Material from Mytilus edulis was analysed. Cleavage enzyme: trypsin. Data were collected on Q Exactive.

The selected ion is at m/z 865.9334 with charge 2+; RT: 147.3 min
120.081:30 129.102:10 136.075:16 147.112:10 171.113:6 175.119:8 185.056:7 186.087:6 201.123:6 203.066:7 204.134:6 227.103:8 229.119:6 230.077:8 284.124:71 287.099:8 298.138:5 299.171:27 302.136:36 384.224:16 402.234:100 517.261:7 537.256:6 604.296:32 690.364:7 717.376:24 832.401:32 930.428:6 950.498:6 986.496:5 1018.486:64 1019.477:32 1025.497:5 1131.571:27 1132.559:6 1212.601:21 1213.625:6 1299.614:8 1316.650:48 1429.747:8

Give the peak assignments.
- 147.112: y1 +K
- 204.134: y2 +G
- 402.234: y4 +PT
- 517.261: y5 +D
- 604.296: y6 +S
- 717.376: y7 +L
- 832.401: y8 +D
- 1018.486: y9 +W
- 1131.571: y10 +I
- 1316.650: y12 +GQ
- 1429.747: y13 +L
- 203.066: b2 +DS
- 302.136: b3 +V
- 129.102: y1-H2O
- 384.224: y4-H2O
- 1299.614: y12-NH3
- 185.056: b2-H2O
- 284.124: b3-H2O
- 171.113: int LG
- 186.087: int GQ
- 201.123: int LS
- 229.119: int DL
- 299.171: int LGQ

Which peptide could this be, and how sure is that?
DSVLGQIWDLSDPTGK
Assignment confidence: confident, 99%
Other possibilities: nothing close